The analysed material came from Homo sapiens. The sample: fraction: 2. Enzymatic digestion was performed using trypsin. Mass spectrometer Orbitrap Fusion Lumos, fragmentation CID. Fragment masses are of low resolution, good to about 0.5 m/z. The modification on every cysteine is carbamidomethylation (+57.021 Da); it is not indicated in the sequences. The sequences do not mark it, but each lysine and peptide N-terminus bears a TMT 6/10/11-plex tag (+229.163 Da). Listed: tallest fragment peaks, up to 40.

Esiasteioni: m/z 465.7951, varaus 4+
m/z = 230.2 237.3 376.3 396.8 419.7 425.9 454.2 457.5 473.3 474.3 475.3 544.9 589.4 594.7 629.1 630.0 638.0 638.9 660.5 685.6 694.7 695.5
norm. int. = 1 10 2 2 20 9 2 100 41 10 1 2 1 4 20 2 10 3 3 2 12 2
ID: MKGDVVVSLPK
How sure: high
Molecular formula: C76[13C]12H153N16[15N]3O21S | Matched intensity: 42% | Bond coverage: 3 of 10 | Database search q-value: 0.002
Fragment assignments: y2+ (473.3); b8-H2O++ (629.1); b9++ (694.7); b8++ (638.0); y2++ (237.3); y2+ iso1 (474.3); b7++ (594.7)